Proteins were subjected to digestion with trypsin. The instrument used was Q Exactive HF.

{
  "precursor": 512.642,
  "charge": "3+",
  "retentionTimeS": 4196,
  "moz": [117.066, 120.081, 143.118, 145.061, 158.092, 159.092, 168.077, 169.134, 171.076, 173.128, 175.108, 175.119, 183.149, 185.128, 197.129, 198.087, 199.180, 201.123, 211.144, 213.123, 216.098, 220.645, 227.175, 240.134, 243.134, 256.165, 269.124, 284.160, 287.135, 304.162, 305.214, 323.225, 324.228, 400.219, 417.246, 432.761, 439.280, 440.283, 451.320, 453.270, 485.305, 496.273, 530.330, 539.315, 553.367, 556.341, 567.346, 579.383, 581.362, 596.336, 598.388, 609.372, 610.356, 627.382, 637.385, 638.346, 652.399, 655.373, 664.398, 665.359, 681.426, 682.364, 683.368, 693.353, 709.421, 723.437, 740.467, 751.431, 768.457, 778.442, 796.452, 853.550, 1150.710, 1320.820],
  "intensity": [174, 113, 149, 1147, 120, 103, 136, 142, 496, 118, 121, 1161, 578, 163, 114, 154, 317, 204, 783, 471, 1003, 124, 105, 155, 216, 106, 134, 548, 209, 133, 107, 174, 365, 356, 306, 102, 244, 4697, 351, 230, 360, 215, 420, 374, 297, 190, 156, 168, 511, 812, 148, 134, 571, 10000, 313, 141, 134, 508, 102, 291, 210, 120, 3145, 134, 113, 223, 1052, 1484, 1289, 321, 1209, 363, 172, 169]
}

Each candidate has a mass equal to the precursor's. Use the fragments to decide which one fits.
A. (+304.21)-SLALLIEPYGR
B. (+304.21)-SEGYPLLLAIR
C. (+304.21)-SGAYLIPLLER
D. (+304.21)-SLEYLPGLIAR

C
b and y ions that find a matching peak: 1 for A, 1 for B, 9 for C and 1 for D.

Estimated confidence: very strong, 99%
Peaks accounted for: y(1)+ = 175.119, y(2)+ = 304.162, y(3)+ = 417.246, y(4)+ = 530.330, y(5)+ = 627.382, y(6)+ = 740.467, y(7)+ = 853.550, b(4)+ = 683.368, b(5)+ = 796.452, y(1)-NH3+ = 158.092, y(2)-NH3+ = 287.135, y(3)-NH3+ = 400.219, y(5)-H2O+ = 609.372, y(5)-NH3+ = 610.356, y(6)-NH3+ = 723.437, b(4)-H2O+ = 665.359, b(5)-H2O+ = 778.442, a(4)+ = 655.373, precursor++ = 768.457, int(IP-CO) = 183.149, int(LI-CO) = 199.180, int(IP) = 211.144, int(LI) = 227.175, int(LE) = 243.134, int(LIP) = 324.228, int(PLLE) = 453.270, whole tag = 305.214